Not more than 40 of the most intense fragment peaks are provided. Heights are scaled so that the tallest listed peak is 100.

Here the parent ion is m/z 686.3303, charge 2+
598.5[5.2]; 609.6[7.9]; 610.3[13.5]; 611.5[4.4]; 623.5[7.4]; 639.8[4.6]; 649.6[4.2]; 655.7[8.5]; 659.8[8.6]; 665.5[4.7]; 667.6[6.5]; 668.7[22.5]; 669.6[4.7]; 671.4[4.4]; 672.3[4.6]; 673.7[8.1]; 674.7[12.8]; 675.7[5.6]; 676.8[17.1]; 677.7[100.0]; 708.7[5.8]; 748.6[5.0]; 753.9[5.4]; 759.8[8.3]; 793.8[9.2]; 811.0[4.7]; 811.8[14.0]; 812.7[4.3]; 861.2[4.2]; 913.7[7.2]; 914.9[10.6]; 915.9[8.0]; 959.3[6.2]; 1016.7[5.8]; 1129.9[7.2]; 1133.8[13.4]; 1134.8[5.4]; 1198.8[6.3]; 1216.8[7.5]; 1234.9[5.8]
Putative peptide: HTGYTLLDDISH (0.99)
Modified residues: none; Formula: C60H90N16O21; Error: -0.4 ppm; Explained intensity: 42%; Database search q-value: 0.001; Observed mass: 1370.646 Da; Residues the ladder does not order: G3-Y4, T5-L6, L7-D9, S11-H12
Matched peaks: b6-H2O 655.7; b6 673.7; p-H2O++ 677.7; y8 913.7; b9 1016.7; b10 1129.9; y10 1133.8; y10 M+1 1134.8; b11-H2O 1198.8; y11 1234.9

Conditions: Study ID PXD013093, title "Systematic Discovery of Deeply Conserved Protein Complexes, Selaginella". The sample was taken from Selaginella moellendorffii. Native extract in Tris/NaCl/NP40 buffer; SEC or triple-column ion exchange (PolyWax, PolyWax, PolyCAT) HPLC fractionation; SP3 or ultrafiltration buffer exchange, reduction/alkylation, trypsin digest, C18 desalting; 75 min data-dependent LC-MS/MS on Orbitrap Fusion/Lumos. Conditions of this sample: run type: fraction series; material: green tissue; extract: native protein extract, size exclusion chromatography; fraction: SEC fraction 23. The digest was prepared with trypsin. The instrument used was Orbitrap Fusion Lumos. Fragment m/z values are accurate only to about 0.5.